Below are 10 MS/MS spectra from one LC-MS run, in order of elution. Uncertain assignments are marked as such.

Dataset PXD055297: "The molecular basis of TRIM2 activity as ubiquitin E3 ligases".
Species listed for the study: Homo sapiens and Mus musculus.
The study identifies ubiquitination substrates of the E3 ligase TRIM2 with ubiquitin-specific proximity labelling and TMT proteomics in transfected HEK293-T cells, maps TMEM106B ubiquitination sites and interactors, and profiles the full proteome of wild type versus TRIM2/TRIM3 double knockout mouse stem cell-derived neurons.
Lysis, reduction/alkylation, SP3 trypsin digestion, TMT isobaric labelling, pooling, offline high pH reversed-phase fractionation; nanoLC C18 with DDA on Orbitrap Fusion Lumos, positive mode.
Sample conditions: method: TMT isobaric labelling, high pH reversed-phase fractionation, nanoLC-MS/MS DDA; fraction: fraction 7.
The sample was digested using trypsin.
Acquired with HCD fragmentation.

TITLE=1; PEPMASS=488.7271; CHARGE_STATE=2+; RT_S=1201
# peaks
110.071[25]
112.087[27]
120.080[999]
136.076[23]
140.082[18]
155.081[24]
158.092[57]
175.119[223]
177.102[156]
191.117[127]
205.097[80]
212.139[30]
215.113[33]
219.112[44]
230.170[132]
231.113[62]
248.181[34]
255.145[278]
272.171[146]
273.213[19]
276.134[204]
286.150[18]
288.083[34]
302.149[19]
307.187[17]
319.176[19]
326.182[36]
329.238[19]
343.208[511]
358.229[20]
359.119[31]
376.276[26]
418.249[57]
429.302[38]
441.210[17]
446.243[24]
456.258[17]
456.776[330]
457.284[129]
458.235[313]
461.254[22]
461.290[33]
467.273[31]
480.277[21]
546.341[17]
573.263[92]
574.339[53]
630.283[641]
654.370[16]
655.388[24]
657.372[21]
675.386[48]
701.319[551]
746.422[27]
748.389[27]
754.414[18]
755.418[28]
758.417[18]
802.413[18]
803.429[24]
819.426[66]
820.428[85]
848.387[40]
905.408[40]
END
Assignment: no confident match

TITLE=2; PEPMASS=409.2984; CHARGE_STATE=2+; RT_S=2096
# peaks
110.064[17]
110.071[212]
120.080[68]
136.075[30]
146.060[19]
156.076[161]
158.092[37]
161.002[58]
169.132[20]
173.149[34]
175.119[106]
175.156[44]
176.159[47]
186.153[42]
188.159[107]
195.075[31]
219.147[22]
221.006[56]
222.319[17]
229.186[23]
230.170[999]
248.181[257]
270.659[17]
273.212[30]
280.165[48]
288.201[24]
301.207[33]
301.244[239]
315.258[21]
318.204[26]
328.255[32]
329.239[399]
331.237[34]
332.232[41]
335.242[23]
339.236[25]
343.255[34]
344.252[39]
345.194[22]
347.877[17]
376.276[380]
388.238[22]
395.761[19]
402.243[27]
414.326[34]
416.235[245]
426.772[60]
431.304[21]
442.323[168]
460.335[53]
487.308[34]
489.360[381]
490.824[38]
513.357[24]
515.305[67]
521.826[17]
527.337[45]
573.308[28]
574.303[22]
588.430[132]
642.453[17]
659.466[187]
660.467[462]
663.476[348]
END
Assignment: none found

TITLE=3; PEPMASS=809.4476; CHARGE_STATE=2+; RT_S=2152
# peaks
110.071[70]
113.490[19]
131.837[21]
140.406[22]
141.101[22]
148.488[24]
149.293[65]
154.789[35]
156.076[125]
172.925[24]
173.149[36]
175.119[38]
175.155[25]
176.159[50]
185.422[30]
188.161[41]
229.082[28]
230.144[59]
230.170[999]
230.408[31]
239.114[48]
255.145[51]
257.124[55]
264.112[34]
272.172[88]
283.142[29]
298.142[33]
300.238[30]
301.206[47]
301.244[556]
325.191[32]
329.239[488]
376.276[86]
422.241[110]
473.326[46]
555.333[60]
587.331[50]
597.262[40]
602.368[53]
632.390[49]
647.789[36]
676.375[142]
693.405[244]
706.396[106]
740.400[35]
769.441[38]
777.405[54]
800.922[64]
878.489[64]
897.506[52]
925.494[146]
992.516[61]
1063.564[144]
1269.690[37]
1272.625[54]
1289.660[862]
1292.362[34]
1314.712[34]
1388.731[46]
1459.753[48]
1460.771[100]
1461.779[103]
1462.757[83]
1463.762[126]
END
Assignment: [+229.1629]-VPEANGQPPVQPR
Probability: 90%
Other candidates: none found
PTMs: a TMT 6/10/11-plex tag on the N-terminus
Theoretical neutral mass: 1616.8837 Da
Explained intensity: 64%
Assignments:
230.17: cleaved tag
1289.66: y12
301.24: a1
329.24: b1
693.41: y6
925.49: b7
1063.56: y10
676.38: y6-NH3
422.24: int(QPPV)
272.17: y2
878.49: y8
555.33: b3
1272.63: y12-NH3
255.15: y2-NH3
597.26: int(PEANGQ)
175.12: y1
298.14: int(PEA)
283.14: int(GQP)

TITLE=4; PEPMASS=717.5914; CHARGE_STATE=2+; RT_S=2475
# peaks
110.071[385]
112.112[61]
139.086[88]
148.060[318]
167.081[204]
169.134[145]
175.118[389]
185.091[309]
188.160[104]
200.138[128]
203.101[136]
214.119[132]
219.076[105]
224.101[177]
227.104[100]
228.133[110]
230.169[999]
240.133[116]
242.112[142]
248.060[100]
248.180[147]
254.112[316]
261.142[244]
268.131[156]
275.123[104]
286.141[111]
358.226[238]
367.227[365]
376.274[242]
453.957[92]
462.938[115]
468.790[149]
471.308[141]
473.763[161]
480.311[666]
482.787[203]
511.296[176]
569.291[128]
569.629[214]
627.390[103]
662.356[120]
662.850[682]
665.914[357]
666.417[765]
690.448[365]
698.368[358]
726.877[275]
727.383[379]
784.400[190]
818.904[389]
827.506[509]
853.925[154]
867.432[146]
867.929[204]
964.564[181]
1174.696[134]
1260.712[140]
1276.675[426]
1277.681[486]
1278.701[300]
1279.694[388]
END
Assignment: none found

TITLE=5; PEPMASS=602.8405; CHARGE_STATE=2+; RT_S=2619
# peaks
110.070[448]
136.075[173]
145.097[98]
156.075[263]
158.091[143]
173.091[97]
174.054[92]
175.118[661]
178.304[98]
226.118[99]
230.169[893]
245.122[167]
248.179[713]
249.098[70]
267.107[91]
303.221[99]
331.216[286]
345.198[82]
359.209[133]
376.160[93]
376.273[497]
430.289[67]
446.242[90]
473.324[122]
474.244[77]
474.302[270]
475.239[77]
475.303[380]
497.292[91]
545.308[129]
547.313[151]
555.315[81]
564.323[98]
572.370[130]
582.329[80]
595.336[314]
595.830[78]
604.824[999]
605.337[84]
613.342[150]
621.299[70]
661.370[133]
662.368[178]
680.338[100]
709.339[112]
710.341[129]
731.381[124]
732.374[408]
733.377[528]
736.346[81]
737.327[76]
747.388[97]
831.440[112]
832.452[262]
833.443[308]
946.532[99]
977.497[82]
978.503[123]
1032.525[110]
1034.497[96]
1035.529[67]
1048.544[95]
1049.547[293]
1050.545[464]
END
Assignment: [+229.1629]-TVDADVLSR
Probability: 60%
Other candidates: none found
Assignments:
230.17: cleaved tag
175.12: y1
331.22: b1
474.30: y4
245.12: y2-NH3
158.09: y1-NH3
545.31: b3
731.38: b5
303.22: a1
430.29: b2

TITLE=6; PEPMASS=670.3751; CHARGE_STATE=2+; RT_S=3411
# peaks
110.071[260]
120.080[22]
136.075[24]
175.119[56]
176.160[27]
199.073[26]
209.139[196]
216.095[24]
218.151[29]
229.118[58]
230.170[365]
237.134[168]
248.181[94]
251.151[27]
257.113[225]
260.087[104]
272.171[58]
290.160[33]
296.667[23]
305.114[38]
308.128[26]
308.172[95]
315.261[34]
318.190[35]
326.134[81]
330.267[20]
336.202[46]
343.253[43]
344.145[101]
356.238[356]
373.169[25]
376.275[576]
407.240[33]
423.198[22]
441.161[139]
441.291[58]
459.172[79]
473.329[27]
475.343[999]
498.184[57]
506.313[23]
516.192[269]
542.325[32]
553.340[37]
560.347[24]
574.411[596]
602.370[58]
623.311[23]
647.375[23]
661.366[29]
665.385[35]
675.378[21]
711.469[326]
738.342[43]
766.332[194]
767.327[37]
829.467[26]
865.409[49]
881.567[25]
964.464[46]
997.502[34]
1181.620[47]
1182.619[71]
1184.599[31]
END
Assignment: not identified

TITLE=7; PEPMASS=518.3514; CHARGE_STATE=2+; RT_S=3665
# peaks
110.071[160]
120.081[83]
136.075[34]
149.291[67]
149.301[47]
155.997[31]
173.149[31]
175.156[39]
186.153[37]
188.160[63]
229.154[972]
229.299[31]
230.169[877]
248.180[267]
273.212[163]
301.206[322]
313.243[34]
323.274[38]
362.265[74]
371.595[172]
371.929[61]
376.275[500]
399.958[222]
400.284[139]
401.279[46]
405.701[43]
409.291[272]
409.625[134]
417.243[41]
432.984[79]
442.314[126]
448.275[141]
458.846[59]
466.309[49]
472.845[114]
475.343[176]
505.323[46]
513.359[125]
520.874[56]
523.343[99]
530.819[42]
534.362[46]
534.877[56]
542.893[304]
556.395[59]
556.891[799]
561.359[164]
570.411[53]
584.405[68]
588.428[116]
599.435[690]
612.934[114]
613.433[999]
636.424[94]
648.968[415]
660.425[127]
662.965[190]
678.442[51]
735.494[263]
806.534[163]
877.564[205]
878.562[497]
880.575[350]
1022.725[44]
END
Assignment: unidentified

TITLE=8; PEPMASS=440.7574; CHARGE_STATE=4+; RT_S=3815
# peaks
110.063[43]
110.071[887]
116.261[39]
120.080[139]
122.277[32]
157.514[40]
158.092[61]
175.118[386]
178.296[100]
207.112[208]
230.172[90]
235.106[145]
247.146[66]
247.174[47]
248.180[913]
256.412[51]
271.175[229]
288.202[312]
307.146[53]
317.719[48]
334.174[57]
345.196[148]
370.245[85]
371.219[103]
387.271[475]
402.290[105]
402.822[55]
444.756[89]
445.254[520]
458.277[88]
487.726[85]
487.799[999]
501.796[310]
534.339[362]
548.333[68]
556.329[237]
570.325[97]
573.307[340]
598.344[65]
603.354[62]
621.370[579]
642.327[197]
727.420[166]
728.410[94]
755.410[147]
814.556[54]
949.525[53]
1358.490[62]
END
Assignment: unidentified

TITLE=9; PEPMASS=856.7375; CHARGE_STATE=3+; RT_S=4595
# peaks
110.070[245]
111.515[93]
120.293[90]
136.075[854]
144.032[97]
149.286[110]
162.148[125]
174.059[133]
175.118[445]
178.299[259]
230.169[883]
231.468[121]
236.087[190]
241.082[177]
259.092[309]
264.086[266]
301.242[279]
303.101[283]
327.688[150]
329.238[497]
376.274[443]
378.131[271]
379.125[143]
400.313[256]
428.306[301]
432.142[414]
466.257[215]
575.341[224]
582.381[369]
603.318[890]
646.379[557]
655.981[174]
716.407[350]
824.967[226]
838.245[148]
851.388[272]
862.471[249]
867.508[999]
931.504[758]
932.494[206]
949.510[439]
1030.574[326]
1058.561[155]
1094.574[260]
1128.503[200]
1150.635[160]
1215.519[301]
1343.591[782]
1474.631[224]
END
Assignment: unidentified

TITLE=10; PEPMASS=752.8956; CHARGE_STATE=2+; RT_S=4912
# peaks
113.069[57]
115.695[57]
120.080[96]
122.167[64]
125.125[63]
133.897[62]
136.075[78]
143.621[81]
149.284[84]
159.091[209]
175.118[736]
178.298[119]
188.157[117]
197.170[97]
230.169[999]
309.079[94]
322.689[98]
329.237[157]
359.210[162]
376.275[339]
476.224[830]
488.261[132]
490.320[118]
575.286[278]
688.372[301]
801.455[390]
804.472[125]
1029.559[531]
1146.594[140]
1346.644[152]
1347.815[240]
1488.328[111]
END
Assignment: [+229.1629]-EESLLLDWDR
Probability: 90%
Other candidates: none found
PTMs: a TMT 6/10/11-plex tag on the N-terminus
Theoretical neutral mass: 1503.7772 Da
Explained intensity: 66%
Assignments:
230.17: cleaved tag
476.22: y3
175.12: y1
1029.56: b7
801.46: b5
688.37: b4
575.29: b3
159.09: W immonium
359.21: b1
1146.59: y9
488.26: b2